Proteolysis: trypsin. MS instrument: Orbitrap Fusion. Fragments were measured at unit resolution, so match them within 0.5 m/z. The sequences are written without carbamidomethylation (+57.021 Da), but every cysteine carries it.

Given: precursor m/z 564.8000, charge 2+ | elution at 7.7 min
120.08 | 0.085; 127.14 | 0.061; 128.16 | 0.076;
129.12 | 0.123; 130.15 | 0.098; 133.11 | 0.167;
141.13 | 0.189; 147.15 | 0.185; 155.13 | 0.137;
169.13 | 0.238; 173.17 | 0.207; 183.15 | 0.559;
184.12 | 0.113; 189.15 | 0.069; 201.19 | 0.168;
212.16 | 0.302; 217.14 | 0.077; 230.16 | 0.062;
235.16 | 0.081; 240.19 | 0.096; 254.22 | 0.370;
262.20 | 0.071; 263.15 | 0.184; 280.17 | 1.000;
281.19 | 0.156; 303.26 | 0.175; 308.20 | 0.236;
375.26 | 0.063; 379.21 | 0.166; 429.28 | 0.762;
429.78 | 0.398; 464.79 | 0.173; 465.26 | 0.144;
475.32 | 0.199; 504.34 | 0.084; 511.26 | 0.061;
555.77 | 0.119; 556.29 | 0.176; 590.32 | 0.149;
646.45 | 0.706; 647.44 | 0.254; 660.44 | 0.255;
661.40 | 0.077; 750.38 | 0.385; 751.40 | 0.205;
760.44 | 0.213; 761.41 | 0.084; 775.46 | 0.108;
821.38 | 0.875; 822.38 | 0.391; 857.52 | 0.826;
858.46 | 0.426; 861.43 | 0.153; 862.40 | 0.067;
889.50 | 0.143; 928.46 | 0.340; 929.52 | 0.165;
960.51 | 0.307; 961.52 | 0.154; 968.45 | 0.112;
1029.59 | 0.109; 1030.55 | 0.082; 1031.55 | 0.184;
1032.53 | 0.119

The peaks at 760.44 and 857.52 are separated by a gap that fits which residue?
The step is 97.08; proline (P) has residue mass 97.05 and matches it.

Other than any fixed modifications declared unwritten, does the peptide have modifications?
The answer is no.

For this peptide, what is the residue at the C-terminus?
K = lysine.

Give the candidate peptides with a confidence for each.
VTAPNPSDTVK
Certainty: confident

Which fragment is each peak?
y1 at 147.15; y6 at 646.45; y7 at 760.44; y8 at 857.52; y8(2+) at 429.28; y9 at 928.46; y9(2+) at 464.79; y10 at 1029.59; b2 at 201.19; y1-18 at 129.12; b2-18 at 183.15; b3-18 at 254.22; b5-18 at 465.26; a2 at 173.17; prec-18(2+) at 555.77; y6 13C at 647.44; y7 13C at 761.41; y8 13C at 858.46; y9 13C at 929.52; y10 13C at 1030.55

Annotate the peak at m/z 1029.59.
That peak, m/z 1029.59, is y10: the last 10 residues (TAPNPSDTVK), charge 1+.